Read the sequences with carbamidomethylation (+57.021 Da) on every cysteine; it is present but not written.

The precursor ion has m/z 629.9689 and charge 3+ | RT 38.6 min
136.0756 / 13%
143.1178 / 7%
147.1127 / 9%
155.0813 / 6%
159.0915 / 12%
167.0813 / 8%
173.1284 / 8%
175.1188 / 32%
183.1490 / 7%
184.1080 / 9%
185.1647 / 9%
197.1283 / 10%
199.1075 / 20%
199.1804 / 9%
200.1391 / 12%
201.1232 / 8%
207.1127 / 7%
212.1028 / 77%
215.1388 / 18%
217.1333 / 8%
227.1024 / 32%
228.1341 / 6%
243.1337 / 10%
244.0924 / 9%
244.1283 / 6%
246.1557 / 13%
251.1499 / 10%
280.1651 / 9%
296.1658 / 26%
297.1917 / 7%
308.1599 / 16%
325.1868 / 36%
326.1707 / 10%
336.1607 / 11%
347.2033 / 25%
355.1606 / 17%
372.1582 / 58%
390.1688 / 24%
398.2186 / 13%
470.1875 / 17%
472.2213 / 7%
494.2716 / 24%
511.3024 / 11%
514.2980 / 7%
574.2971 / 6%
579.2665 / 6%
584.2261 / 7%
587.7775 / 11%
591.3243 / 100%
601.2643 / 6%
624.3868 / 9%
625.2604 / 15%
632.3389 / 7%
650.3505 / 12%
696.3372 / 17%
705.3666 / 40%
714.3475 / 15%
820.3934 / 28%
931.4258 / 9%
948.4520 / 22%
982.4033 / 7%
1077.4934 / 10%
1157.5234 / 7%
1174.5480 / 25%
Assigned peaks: 175.1188 -> y1, 246.1557 -> y2, 347.2033 -> y3, 494.2716 -> y4, 591.3243 -> y5, 296.1658 -> y5^2, 705.3666 -> y6, 820.3934 -> y7, 948.4520 -> y8, 1077.4934 -> y9, 1174.5480 -> y10, 587.7775 -> y10^2, 243.1337 -> b2, 390.1688 -> b3, 601.2643 -> b5, 714.3475 -> b6, 574.2971 -> y5-NH3, 931.4258 -> y8-NH3, 1157.5234 -> y10-NH3, 579.2665 -> y10-NH3^2, 326.1707 -> b3-CH4SO, 372.1582 -> b3-H2O, 650.3505 -> b6-CH4SO, 696.3372 -> b6-H2O, 215.1388 -> a2, 184.1080 -> internal-PN-CO, 199.1075 -> internal-PE-CO, 200.1391 -> internal-NL-CO, 212.1028 -> internal-PN, 227.1024 -> internal-PE, 228.1341 -> internal-NL, 244.0924 -> internal-QD, 325.1868 -> internal-PNL, 355.1606 -> internal-PEQ, 470.1875 -> internal-PEQD, 472.2213 -> internal-LM[+15.9949]PN, 584.2261 -> internal-PEQDN
Leading candidate: ELM[+15.9949]PNLPEQDNPFTAR - 99%
Chemical formula: C81H126N22O28S | Precursor error: +0.9 ppm | Intensity explained: 76% | Cleavages seen: 13 of 15 | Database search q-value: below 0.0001 | Taxon: Aliivibrio salmonicida | Precursor neutral mass: 1886.885 Da

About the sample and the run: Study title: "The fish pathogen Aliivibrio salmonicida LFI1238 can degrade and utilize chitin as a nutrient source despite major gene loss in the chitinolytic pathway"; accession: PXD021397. Sample: Aliivibrio salmonicida LFI1238. Conditions of this sample: strain: LFI1238; medium: minimal medium with 1% beta-chitin as sole carbon source; time: mid-exponential phase. Cleaved with trypsin. Tandem mass spectra were obtained on Q Exactive by means of HCD fragmentation.